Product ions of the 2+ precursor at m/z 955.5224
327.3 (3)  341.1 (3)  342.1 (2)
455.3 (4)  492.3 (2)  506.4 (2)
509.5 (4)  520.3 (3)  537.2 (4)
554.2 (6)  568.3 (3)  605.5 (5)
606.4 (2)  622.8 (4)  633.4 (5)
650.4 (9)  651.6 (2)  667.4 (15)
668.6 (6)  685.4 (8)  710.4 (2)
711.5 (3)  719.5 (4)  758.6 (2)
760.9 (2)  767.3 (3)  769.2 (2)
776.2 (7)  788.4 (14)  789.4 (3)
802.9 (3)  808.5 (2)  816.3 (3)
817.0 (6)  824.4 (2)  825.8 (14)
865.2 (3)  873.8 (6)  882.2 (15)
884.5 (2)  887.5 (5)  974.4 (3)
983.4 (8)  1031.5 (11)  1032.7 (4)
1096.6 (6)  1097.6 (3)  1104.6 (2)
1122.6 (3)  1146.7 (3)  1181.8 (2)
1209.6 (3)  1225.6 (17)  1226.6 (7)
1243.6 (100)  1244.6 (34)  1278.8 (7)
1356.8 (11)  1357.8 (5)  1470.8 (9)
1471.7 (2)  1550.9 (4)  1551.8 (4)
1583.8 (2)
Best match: IVNLNLPDGSVRSGQVLE
Confidence: 99%
Modifications: none
Formula: C82H140N24O28
Theoretical neutral mass: 1909.0269 Da
Matched intensity: 69%
Bonds covered: 12 of 17
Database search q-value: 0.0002
Taxon: Schizosaccharomyces pombe
Neutral mass: 1909.030 Da
Annotated peaks:
1243.6	y(12)
1244.6	y(12) M+1
1225.6	y(12)-18
667.4	b(6)
882.2	b(17)^2+
788.4	y(7)
825.8	b(16)^2+
1356.8	y(13)
1031.5	y(10)
650.4	b(6)-17
1470.8	y(14)
1278.8	b(12)
668.6	b(6) M+1
554.2	b(5)
887.5	y(8)
1357.8	y(13) M+1
1550.9	b(15)
537.2	b(5)-17
1551.8	b(15) M+1
1122.6	b(11)
974.4	y(9)
789.4	y(7) M+1
327.3	b(3)
1583.8	y(15)
1104.6	b(11)-18
1471.7	y(14) M+1

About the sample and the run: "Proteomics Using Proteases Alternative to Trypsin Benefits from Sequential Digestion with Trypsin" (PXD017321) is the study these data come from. In terms of species, the sample is from Schizosaccharomyces pombe OY26. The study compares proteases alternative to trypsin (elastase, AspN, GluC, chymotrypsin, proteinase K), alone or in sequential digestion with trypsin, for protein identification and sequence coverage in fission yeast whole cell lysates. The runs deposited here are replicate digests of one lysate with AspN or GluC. Protease: Glu-C. Instrument: LTQ Orbitrap Elite; fragmentation: CID. MS2 resolution: low (0.5 m/z tolerance).